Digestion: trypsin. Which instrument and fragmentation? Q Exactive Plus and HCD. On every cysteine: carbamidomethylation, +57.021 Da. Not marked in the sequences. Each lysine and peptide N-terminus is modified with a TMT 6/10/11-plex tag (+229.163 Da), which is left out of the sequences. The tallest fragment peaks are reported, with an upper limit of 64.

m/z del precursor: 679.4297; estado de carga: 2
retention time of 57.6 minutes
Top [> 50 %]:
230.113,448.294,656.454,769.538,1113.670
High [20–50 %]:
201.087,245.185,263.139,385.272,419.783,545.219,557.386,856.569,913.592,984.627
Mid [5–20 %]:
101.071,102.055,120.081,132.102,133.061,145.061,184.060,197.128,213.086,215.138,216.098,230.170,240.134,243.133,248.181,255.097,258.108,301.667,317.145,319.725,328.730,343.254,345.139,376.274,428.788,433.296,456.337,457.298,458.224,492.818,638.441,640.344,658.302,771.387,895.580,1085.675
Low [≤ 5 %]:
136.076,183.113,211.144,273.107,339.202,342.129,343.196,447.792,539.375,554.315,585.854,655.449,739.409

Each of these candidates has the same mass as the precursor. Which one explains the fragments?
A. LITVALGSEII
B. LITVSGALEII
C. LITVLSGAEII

Option C.

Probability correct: 0.99
Peak identities:
132.102 y1
245.185 y2
343.254 b1
456.337 b2
557.386 b3
656.454 b4
769.538 b5
856.569 b6
913.592 b7
984.627 b8
1113.670 b9
539.375 b3-H2O
638.441 b4-H2O
895.580 b7-H2O
1085.675 a9
216.098 internal-SGA
258.108 internal-GAE
345.139 internal-SGAE
102.055 Imm-E
230.170 tag ion